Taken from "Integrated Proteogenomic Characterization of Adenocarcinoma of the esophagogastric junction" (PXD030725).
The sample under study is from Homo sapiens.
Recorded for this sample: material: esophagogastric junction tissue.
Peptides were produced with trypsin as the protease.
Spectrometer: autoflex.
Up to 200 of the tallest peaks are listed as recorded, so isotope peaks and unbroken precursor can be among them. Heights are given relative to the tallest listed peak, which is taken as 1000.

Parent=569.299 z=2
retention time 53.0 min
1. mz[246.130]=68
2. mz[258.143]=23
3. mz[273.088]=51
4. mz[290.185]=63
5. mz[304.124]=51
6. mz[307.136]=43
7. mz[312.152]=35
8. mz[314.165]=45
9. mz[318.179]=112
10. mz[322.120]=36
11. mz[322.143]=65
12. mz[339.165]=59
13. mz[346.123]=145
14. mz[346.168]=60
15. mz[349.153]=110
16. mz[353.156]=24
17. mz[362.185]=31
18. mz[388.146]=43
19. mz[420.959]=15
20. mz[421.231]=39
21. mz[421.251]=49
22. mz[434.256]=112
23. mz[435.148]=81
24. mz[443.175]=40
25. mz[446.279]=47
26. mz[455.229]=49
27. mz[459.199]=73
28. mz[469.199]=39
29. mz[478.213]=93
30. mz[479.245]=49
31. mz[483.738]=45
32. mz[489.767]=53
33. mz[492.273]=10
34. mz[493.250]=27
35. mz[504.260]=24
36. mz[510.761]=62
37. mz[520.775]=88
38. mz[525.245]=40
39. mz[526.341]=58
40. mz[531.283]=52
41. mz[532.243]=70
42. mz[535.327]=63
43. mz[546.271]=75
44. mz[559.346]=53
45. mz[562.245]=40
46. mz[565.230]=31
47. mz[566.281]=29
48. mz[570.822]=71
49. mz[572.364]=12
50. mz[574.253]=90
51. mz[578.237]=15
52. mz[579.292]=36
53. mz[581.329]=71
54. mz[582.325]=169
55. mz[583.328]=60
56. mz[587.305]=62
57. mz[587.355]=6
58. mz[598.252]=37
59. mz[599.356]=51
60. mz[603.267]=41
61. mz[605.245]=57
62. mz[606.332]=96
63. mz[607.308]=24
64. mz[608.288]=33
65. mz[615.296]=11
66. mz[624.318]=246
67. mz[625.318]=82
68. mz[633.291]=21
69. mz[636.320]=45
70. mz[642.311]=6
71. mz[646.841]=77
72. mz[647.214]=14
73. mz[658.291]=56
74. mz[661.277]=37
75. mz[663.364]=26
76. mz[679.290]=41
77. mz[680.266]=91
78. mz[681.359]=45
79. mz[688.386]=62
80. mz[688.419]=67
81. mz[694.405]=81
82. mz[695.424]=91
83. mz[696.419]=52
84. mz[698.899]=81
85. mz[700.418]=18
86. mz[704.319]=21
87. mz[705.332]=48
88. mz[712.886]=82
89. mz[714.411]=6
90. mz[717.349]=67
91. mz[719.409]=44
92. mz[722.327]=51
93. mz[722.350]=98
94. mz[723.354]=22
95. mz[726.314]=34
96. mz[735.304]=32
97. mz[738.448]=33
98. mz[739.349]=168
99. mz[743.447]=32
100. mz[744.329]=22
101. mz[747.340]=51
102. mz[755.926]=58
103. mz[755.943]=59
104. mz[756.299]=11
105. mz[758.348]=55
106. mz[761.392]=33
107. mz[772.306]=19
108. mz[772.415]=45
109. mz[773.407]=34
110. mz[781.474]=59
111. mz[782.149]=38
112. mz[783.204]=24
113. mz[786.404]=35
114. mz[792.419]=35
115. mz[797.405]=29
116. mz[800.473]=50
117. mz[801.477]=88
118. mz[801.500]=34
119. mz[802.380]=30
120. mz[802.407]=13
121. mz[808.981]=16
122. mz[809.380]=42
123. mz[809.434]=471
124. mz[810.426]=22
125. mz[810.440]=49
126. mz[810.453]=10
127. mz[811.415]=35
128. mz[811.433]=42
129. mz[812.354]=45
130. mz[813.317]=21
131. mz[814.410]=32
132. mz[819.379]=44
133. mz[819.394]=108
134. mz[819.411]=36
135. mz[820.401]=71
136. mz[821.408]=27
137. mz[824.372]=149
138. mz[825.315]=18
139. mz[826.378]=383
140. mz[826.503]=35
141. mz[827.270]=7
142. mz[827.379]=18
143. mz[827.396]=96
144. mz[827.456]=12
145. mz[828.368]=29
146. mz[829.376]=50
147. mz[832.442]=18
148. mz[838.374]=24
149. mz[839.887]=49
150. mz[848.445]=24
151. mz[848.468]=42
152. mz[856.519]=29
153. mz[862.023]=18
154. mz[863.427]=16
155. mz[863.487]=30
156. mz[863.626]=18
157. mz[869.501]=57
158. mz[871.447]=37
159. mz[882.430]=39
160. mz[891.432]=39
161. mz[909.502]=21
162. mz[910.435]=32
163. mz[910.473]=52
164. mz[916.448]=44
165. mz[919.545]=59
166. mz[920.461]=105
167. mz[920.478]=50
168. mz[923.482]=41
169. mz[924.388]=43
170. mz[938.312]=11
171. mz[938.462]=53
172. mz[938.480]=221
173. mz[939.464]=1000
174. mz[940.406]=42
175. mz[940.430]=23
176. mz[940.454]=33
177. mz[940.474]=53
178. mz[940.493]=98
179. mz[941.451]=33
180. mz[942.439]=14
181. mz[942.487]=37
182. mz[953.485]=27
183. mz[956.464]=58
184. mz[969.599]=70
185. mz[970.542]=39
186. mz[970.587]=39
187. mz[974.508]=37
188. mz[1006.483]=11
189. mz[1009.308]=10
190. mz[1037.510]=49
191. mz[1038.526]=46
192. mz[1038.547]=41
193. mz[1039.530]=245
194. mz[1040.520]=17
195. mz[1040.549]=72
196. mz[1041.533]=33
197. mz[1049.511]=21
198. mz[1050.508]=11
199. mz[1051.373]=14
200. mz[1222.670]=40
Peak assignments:
ion	m/z
internal FGL	318.179
internal FGLC(cam)	478.213
y9-H2O(2+)	510.761
y5	624.318
y5 13C	625.318
y6-NH3	722.327
y6	739.349
y7	826.378
y7 13C	827.379
y8	939.464
y9	1038.526
Best candidate: VVLSDFGLC(cam)K (prob. 0.99)
Chemical formula: C51H84N12O15S
Bonds covered: 5 of 9
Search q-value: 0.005
Species: Homo sapiens
Observed mass: 1136.583 Da